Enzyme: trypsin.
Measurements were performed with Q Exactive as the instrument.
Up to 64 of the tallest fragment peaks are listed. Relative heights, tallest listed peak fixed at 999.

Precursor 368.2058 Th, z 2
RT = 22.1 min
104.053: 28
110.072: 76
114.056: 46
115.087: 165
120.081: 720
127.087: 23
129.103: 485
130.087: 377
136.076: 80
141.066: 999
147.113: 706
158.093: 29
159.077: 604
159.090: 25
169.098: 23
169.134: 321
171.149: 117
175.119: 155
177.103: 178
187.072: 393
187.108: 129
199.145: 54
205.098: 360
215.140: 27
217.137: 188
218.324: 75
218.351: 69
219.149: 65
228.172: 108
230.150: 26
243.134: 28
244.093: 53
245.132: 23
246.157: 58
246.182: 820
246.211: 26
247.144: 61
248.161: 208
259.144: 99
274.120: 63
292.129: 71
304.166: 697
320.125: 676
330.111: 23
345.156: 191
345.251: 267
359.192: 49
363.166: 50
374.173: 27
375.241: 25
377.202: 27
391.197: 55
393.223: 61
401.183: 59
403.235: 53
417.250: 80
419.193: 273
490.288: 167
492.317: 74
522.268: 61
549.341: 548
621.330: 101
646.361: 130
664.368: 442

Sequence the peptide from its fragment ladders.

Precursor m/z = 368.2058, charge = 2+, neutral mass = 734.397 Da.

The y series is read from the C-terminus and starts from water plus a proton (19.018):
y1 147.113: +128.095 = K
y2 246.182: +99.069 = V
y3 345.251: +99.069 = V
y4 492.317: +147.066 = F
y5 549.341: +57.024 = G
y6 664.368: +115.027 = D
Step from the last y ion to MH+: 71.04 = A

b series | from N-terminus | start H+ (1.007):
b? 187.072: +186.065 = maybe W, or A + D, or E + G; order not shown
b? 244.093: +57.021 = G

The matched peptide reads ADGFVVK and has a calculated mass of 734.396 Da.

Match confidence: 99%
Fragment assignments: y1 (147.113), y2 (246.182), y3 (345.251), y4 (492.317), y5 (549.341), y6 (664.368), b2 (187.072), b3 (244.093), y1-H2O (129.103), y1-NH3 (130.087), y2-H2O (228.172), y6-H2O (646.361), a2 (159.077), VV-CO internal (171.149), GF-CO internal (177.103), VV internal (199.145), GF internal (205.098), FV-CO internal (219.149), FV internal (247.144), GFV internal (304.166), DGF internal (320.125), GFVV internal (403.235), DGFV internal (419.193), imm. F (120.081)